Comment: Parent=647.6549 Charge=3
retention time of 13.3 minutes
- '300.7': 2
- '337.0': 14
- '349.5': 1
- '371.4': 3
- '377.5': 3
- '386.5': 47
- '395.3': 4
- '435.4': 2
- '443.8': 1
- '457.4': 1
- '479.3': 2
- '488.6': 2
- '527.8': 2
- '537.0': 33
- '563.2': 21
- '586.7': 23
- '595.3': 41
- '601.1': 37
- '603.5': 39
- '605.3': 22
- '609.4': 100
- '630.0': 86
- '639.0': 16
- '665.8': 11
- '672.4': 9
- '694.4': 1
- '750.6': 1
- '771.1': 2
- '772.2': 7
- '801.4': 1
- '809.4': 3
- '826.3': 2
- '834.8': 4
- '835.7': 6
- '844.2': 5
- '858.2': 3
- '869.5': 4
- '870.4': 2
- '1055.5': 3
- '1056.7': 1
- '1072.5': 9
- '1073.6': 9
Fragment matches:
ion	m/z
y9	1055.5
b4	672.4
b4++	337.0
b8	1072.5
b8++	537.0
b10++ +SV	630.0
b12++ +QR	772.2
y11-H3PO4++	586.7
b14-H3PO4++	834.8
y10+++ or y7-H3PO4++	386.5
Peptide call: (+229.16)-NRGDLTADSVQRGS(+79.97)R
Certainty: 85%
Other possibilities: (+229.16)-NRGDLTADS(+79.97)VQRGSR 10%
Same sequence; the site is what is uncertain.
Molecular formula: C71[13C]4H131N27[15N]O30P | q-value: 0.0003 | Protein match: Guided entry of tail-anchored proteins factor CAMLG (CAMLG, P49069) | Position in protein: 135-149 | Neutral mass: 1939.943 Da | Order not fixed by the main ion series: N1-D4, L5-T6, A7-D8, S9-V10, Q11-R12, G13-R15

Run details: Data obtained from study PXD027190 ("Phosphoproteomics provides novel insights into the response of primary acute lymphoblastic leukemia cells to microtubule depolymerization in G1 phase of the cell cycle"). The sample originates from Homo sapiens. Sample details: strain: ALL-5 primary acute lymphoblastic leukemia cells; material: cells (G1 phase, elutriated); health: acute lymphoblastic leukemia; medium: Iscove's Modified Dulbecco's Medium with supplements; extract: phosphopeptide enriched (TiO2 and Fe-NTA). Proteolysis was carried out with trypsin. The peptides were measured on Orbitrap Fusion Lumos. Expect fragment mass errors of up to 0.5 m/z.